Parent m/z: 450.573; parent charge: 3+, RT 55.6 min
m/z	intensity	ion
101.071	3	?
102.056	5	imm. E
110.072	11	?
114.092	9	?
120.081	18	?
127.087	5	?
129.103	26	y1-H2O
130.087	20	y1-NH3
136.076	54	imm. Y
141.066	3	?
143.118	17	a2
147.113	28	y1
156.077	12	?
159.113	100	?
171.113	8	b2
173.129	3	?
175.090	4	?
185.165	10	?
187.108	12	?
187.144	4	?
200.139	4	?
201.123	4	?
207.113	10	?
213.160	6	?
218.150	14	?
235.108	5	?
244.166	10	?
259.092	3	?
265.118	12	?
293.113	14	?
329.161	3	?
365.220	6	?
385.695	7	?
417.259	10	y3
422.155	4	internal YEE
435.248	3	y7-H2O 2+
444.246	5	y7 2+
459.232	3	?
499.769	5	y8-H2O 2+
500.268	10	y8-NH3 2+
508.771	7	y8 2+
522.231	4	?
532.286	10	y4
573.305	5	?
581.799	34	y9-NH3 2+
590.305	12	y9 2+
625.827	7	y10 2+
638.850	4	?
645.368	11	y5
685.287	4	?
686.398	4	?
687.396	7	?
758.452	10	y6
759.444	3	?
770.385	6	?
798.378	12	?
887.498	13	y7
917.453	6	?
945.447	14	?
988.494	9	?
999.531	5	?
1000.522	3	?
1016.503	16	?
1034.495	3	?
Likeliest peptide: VAYEELLDNRK 0.99
Monoisotopic mass: 1348.6987 Da | Order not shown by the fragments: N9-R10

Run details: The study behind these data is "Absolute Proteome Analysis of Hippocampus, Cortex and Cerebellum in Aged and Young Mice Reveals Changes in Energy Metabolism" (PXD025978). The specimen is from Mus musculus. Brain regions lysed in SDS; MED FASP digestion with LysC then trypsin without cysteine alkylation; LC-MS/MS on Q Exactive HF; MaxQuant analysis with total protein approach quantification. Recorded for this sample: strain: C57BL/10J; extract: SDS lysate, MED FASP LysC and trypsin digest. The protease used was trypsin. Recorded with HCD fragmentation (instrument: Q Exactive HF).